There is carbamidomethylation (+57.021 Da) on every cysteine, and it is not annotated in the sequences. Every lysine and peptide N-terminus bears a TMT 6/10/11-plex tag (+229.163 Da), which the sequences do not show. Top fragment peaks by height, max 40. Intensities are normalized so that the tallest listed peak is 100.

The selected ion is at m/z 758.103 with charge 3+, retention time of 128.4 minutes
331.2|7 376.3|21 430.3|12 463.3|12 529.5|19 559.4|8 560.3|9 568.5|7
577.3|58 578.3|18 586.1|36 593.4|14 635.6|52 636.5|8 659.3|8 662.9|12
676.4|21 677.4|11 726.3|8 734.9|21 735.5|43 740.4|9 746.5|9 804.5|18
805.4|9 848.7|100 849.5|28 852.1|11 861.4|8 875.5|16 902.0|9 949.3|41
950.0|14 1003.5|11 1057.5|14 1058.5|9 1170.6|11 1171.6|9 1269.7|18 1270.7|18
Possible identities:
#1 TQVTDSPVLVQAQVNSK | 99%
Modifications: only the fixed ones | Cleavages seen: 12 of 16 | Source protein: Nebulin (Neb, A0A571BF58) | Protein positions: 498-514 | Organism: Mus musculus | Termini: one end was not made by the enzyme | Residues whose order the peaks leave open: Q2-T4, D5-S6, P7-V8
Annotated peaks: 331.2 (b1); 376.3 (y1); 463.3 (y2); 529.5 (b8(2+)); 559.4 (y3-18); 560.3 (y3-17); 577.3 (y3); 578.3 (y3 iso1); 586.1 (b9(2+)); 635.6 (b10(2+)); 659.3 (b4); 676.4 (y4); 677.4 (y4 iso1); 734.9 (b12(2+)); 804.5 (y5); 805.4 (y5 iso1); 848.7 (b14(2+)); 861.4 (b6); 875.5 (y6); 949.3 (b16(2+)); 1003.5 (y7); 1057.5 (b8); 1058.5 (b8 iso1); 1170.6 (b9); 1171.6 (b9 iso1); 1269.7 (b10); 1270.7 (b10 iso1)

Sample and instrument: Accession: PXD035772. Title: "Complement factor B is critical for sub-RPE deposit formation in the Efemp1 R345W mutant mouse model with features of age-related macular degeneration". The sample comes from Mus musculus. Proteins were digested with trypsin. Fragmentation by CID; spectra measured on Orbitrap Fusion Lumos. The fragment scans are low resolution (about ±0.5 m/z).